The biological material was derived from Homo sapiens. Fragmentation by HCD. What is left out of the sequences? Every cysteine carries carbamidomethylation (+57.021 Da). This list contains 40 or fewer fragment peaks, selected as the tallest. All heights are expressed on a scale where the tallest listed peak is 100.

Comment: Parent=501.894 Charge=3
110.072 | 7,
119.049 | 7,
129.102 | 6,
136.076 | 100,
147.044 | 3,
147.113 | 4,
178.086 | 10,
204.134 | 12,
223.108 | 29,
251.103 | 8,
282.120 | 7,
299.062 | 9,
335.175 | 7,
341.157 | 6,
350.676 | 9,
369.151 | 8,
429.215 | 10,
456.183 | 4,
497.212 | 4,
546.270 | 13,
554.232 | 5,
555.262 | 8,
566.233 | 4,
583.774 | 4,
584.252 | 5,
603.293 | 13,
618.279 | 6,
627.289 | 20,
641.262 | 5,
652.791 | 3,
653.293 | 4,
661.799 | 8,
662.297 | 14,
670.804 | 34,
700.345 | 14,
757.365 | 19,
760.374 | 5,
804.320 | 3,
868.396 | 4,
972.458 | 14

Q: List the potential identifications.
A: YSSGHSQGPGPNMGK
Chance of being right: 99%
Lower-ranked matches: none close

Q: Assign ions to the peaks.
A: 110.07 -> imm H | 129.10 -> y1-H2O | 136.08 -> imm Y | 147.11 -> y1 | 204.13 -> y2 | 223.11 -> a2 | 251.10 -> b2 | 282.12 -> int SGH | 335.18 -> y3 | 350.68 -> y7²⁺ | 369.15 -> int SSGH | 546.27 -> y5 | 555.26 -> y11²⁺ | 583.77 -> y12²⁺ | 603.29 -> y6 | 618.28 -> y13-H2O²⁺ | 627.29 -> y13²⁺ | 661.80 -> y14-H2O²⁺ | 662.30 -> y14-NH3²⁺ | 670.80 -> y14²⁺ | 700.35 -> y7 | 757.37 -> y8 | 804.32 -> b8 | 868.40 -> y9-NH3 | 972.46 -> y10

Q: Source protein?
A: Apelin receptor (APLNR, P35414), residues 346 to 360.